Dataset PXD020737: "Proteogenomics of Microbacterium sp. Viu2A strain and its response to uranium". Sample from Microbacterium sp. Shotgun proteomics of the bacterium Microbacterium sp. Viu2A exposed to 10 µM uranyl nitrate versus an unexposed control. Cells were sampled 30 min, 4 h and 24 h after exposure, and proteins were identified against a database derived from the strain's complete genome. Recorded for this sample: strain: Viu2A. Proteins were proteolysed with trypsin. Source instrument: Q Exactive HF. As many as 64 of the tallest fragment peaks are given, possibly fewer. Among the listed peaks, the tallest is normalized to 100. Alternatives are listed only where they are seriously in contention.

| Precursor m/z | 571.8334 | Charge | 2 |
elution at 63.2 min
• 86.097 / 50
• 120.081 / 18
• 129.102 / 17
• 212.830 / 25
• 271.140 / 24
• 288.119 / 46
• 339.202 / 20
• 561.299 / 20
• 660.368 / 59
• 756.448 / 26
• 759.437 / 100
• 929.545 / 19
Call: VNGIVVSELGR
P(correct): 0.90
Molecular formula: C49H87N15O16 | Bond coverage: 5 of 10 | Neutral mass: 1141.652 Da | Stretches of unproven order: V1-N2, S7-R11
What each peak is:
86.097: immonium L/I
271.140: b3
561.299: y5
660.368: y6
759.437: y7
929.545: y9